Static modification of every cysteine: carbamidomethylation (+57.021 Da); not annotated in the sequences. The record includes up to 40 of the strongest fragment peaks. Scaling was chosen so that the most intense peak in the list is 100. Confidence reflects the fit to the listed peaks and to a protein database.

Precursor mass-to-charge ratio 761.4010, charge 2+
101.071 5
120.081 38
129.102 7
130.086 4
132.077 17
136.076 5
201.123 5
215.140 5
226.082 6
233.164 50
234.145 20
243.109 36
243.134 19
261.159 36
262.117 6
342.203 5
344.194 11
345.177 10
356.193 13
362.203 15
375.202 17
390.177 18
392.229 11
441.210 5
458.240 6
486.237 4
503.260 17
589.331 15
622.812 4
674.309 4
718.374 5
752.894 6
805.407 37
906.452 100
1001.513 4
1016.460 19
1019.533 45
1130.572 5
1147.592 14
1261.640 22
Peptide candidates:
1. IFNQLTSENLQSK | 99%
Molecular formula: C66H108N18O23
Calculated mass: 1520.7835 Da
Precursor error: +2.6 ppm
Protein: Electron transfer flavoprotein-ubiquinone oxidoreductase, mitochondrial (ETFDH, Q16134)
Protein positions: 414-426
Measured neutral mass: 1520.787 Da
Order not fixed by the main ion series: I1-F2, N9-L10, S12-K13
Matched peaks: 234.145 (y2), 362.203 (y3), 589.331 (y5), 718.374 (y6), 805.407 (y7), 906.452 (y8), 1019.533 (y9), 1147.592 (y10), 1261.640 (y11), 261.159 (b2), 375.202 (b3), 503.260 (b4), 129.102 (y1-H2O), 130.086 (y1-NH3), 344.194 (y3-H2O), 345.177 (y3-NH3), 1001.513 (y9-H2O), 1130.572 (y10-NH3), 622.812 (y11-NH3(2+)), 486.237 (b4-NH3), 233.164 (a2), 752.894 (prec-NH3(2+)), 215.140 (int(LT)), 243.109 (int(NQ)), 262.117 (int(FN)), 356.193 (int(NQL)), 390.177 (int(FNQ)), 101.071 (imm(Q)), 120.081 (imm(F))

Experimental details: Species sampled: Homo sapiens. Fragmented by HCD.